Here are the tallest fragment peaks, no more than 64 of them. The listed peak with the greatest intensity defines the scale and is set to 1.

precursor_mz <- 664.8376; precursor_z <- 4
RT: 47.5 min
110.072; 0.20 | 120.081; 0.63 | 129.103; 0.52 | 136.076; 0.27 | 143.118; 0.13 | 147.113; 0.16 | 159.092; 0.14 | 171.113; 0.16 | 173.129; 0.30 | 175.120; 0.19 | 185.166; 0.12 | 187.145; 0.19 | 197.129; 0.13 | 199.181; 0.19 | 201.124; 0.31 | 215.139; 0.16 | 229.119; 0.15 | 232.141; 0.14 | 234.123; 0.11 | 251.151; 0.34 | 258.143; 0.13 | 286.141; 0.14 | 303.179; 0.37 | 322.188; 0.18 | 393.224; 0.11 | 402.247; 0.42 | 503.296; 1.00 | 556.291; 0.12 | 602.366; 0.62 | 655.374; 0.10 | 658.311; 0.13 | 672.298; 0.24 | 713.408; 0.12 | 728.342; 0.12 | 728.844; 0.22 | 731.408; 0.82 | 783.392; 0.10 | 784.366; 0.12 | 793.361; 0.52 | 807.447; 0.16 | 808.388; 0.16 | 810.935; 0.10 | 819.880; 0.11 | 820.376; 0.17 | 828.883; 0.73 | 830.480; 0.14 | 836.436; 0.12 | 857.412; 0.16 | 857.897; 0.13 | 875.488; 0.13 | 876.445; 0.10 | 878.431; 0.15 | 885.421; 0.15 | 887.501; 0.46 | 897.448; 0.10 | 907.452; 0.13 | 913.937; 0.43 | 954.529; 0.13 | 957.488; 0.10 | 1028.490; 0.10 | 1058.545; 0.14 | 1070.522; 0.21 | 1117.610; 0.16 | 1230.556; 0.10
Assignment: LHAAYGDKDNEELEALGVEVTVAGR (confidence 99%)
Modifications: none | Explained intensity: 64% | Order not shown by the fragments: L1-H2, G6-D7, K8-E12
What each peak is:
175.120  y1
232.141  y2
303.179  y3
402.247  y4
503.296  y5
602.366  y6
731.408  y7
830.480  y8
887.501  y9
251.151  b2
322.188  b3
393.224  b4
556.291  b5
728.342  b7
672.298  b12^2+
728.844  b13^2+
793.361  b14^2+
828.883  b15^2+
885.421  b16^2+
913.937  b17^2+
784.366  b14-H2O^2+
819.880  b15-H2O^2+
820.376  b15-NH3^2+
143.118  internal-LG-CO
171.113  internal-LG
173.129  internal-VT-CO
201.124  internal-VT
229.119  internal-VE
286.141  internal-GVE
110.072  immonium H
136.076  immonium Y

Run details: Protein cleavage by trypsin. MS instrument: Orbitrap Fusion Lumos | fragmentation: HCD.